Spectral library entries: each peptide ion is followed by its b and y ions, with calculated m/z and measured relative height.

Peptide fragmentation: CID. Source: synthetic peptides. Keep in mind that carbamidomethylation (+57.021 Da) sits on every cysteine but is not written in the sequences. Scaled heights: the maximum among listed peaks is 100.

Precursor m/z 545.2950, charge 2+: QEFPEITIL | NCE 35
245.186 15 y2
346.234 28 y3
405.177 5 b3
459.318 12 y4
502.230 100 b4
631.272 5 b5
685.413 8 y6
744.356 33 b6
832.482 5 y7
845.404 38 b7
958.488 15 b8

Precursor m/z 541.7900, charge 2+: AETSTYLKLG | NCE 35
189.123 26 y2
201.087 24 b2
302.135 18 b3
317.218 43 y3
347.710 1 y6++
389.167 5 b4
430.302 34 y4
441.750 44 y8++
447.732 31 b8++
490.214 43 b5
504.274 100 b9++
506.271 11 y9++
593.366 39 y5
653.278 16 b6
694.413 28 y6
766.362 42 b7
781.445 31 y7
882.493 79 y8
894.457 93 b8
1007.541 1 b9

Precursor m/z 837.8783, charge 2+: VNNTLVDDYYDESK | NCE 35
328.162 2 b3
363.187 4 y3
429.209 7 b4
460.188 2 y7++
478.214 8 y4
542.293 17 b5
567.235 2 y9++
623.777 10 y10++
641.362 20 b6
674.301 3 y11++
731.323 10 y12++
756.389 10 b7
788.344 18 y13++
804.341 22 y6
871.416 5 b8
919.368 18 y7
1034.479 79 b9
1133.463 100 y9
1197.542 3 b10
1246.547 30 y10
1312.569 4 b11
1347.595 11 y11
1441.612 4 b12
1461.638 8 y12
1528.644 3 b13

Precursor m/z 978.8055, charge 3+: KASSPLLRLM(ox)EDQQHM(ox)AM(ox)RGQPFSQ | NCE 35
478.230 39 y4
661.292 10 y11++
679.361 23 b12++
725.322 6 y12++
743.390 3 b13++
789.351 19 y13++
807.419 10 b14++
819.411 10 y7
846.865 16 y14++
853.525 10 b8
875.949 26 b15++
911.386 3 y15++
949.467 13 b16++
966.609 16 b9
1037.483 10 y9
1058.503 6 b18++
1119.496 3 y18++
1136.553 6 b19++
1165.064 35 b20++
1176.038 6 y19++
1184.519 10 y10
1229.093 100 b21++
1242.688 6 b11
1281.107 16 y21++
1321.578 10 y11
1324.623 6 y22++
1357.714 26 b12
1368.139 16 y23++
1394.670 6 b24++
1403.657 10 y24++
1577.695 6 y13
1613.832 3 b14

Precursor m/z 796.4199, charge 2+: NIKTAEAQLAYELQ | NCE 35
260.160 11 y2
356.229 1 b3
389.203 8 y3
428.730 2 b8++
457.277 2 b4
485.272 1 b9++
520.790 3 b10++
528.314 5 b5
552.266 37 y4
602.322 6 b11++
623.304 20 y5
657.357 27 b6
666.843 71 b12++
682.856 7 y12++
723.385 100 b13++
728.394 20 b7
736.388 21 y6
739.398 5 y13++
856.452 19 b8
864.446 16 y7
935.483 17 y8
969.536 30 b9
1040.573 38 b10
1064.526 9 y9
1135.563 3 y10
1203.637 48 b11
1236.611 4 y11
1332.679 32 b12
1364.706 4 y12
1445.763 35 b13

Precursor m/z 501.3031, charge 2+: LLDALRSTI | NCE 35
227.175 23 b2
233.150 2 y2
320.182 3 y3
341.716 2 b6++
342.202 13 b3
385.232 4 b7++
388.219 3 y7++
413.239 15 b4
435.756 24 b8++
444.761 4 y8++
476.283 20 y4
526.324 7 b5
589.367 19 y5
660.404 16 y6
682.425 9 b6
769.457 4 b7
775.431 100 y7
870.504 19 b8
888.515 6 y8

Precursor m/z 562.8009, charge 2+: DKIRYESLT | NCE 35
233.150 2 y2
244.129 2 b2
320.182 1 y3
338.692 2 b5++
357.213 3 b3
403.214 8 b6++
441.240 1 y7++
446.730 11 b7++
449.224 5 y4
503.272 100 b8++
505.287 25 y8++
513.314 8 b4
612.288 2 y5
676.378 3 b5
768.389 9 y6
805.420 19 b6
881.473 13 y7
892.452 9 b7
1005.536 11 b8